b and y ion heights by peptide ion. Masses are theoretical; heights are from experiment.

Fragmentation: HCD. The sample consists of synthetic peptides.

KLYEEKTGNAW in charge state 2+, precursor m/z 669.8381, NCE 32
(1097.490,100) [y9+]
(205.097,51) [y1+]
(242.186,41) [b2+]
(805.384,41) [y7+]
(276.134,38) [y2+]
(934.427,35) [y8+]
(1210.574,35) [y10+]
(663.335,30) [b5+]
(676.341,30) [y6+]
(405.250,27) [b3+]
(567.793,24) [b10++]
(534.292,14) [b4+]
(791.430,14) [b6+]
(1063.542,14) [b9+]
(1134.579,14) [b10+]
(548.246,11) [y5+]
(532.275,8) [b9++]
(892.477,8) [b7+]
(949.499,8) [b8+]

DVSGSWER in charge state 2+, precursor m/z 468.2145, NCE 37
(721.326,100) [y6+]
(175.119,21) [y1+]
(634.294,20) [y5+]
(215.103,13) [b2+]
(577.273,9) [y4+]
(490.241,8) [y3+]
(304.162,5) [y2+]

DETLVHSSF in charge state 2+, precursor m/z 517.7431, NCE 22
(790.409,100) [y7+]
(245.077,76) [b2+]
(576.278,35) [y5+]
(689.362,35) [y6+]
(166.086,31) [y1+]
(869.400,26) [b8+]
(346.124,24) [b3+]
(477.209,22) [y4+]
(395.708,13) [y7++]
(459.209,8) [b4+]
(558.277,7) [b5+]
(253.118,6) [y2+]
(435.204,5) [b8++]
(782.368,5) [b7+]
(460.230,4) [y8++]
(695.336,4) [b6+]
(340.150,3) [y3+]

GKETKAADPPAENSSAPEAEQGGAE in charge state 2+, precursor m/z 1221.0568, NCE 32
(801.410,100) [b8+]
(887.374,44) [y9+]
(1640.703,23) [y17+]
(1554.740,16) [b16+]
(686.383,11) [b7+]
(461.199,10) [y5+]
(544.309,10) [b5+]
(615.346,8) [b6+]
(1195.595,8) [b12+]
(416.214,6) [b4+]
(958.411,6) [y10+]
(315.166,5) [b3+]
(590.242,5) [y6+]
(661.279,5) [y7+]
(1054.990,5) [b21++]
(1066.553,5) [b11+]
(186.124,4) [b2+]
(898.463,4) [b9+]
(990.961,4) [b20++]
(1147.530,4) [b24++]
(1309.638,4) [b13+]
(148.060,3) [y1+]
(777.873,3) [b16++]
(890.921,3) [b18++]
(1083.501,3) [b22++]
(1132.475,3) [y12+]
(333.140,2) [y4+]
(926.440,2) [b19++]
(1045.443,2) [y11+]
(1483.702,2) [b15+]
(1543.651,2) [y16+]